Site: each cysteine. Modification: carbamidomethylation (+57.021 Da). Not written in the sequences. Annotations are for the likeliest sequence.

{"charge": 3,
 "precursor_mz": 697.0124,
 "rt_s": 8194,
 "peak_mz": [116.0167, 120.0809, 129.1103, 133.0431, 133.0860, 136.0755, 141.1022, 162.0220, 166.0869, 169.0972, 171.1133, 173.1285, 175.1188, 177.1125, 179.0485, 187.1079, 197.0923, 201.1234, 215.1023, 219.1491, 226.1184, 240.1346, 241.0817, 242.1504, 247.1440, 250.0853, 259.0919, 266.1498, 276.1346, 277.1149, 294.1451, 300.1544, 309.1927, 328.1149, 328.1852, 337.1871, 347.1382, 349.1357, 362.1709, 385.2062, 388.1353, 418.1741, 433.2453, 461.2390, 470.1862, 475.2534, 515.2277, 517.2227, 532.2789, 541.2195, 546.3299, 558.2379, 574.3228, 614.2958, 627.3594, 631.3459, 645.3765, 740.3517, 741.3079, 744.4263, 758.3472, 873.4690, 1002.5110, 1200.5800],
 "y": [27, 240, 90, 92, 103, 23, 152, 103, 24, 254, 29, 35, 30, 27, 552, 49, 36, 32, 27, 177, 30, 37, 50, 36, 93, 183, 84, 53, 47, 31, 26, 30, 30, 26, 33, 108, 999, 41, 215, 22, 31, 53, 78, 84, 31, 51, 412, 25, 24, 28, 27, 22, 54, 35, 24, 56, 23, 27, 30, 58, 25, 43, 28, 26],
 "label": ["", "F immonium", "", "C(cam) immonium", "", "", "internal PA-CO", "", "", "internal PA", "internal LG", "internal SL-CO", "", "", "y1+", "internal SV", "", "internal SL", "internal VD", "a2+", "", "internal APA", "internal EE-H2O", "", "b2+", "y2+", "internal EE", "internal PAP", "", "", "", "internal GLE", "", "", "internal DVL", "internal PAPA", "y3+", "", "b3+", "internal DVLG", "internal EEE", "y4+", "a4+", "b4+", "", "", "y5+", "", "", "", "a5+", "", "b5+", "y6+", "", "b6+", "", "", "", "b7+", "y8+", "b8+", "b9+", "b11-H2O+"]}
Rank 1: FVDVLGLEEESLGSVPAPAC (near certain)
Modified residues: only the fixed ones | Precursor error: +3.3 ppm | Backbone bonds with an ion: 15 of 19 | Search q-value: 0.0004 | Organism: Homo sapiens | Neutral mass: 2088.015 Da | Cleavage: one end was not made by the enzyme | Order taken from the database: F1-V2, E10-L12, G13-S14

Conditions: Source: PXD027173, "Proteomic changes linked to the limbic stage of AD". Origin (species): Homo sapiens. Conditions of this sample: material: brain tissue, entorhinal cortex; clinical group: Alzheimer's disease (Braak stage III-IV); extract: NAS-d3 chemical acetylation, unenriched peptides (global proteome and acetylome). The digest was prepared with trypsin. Data were collected with HCD fragmentation on Q Exactive HF.